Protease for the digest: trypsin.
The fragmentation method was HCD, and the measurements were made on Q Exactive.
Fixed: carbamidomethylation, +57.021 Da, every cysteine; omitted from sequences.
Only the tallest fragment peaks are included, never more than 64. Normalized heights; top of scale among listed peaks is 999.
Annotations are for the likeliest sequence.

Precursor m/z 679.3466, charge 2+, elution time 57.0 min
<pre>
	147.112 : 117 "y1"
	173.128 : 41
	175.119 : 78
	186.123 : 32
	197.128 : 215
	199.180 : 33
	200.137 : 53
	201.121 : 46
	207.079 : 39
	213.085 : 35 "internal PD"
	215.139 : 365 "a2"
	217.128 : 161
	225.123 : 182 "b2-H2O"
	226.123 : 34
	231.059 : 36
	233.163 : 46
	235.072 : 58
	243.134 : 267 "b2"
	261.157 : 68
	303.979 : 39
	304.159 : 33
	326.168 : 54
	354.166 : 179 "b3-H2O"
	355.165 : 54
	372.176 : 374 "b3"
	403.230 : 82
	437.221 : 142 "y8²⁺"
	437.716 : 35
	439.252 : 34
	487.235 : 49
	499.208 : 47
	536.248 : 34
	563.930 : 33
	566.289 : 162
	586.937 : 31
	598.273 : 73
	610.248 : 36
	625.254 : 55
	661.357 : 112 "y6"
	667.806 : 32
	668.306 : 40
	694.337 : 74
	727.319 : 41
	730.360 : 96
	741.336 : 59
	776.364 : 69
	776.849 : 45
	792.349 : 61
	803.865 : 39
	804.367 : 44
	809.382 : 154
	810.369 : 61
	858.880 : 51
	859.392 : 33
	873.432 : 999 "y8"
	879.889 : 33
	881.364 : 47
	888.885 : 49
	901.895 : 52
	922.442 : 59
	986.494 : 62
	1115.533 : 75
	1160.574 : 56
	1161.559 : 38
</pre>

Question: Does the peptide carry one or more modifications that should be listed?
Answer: Nope.

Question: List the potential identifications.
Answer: EIEIPDASQVEK
ID confidence: confident, 99%

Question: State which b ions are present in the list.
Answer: b2 and b3.

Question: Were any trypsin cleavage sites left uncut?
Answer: There are none.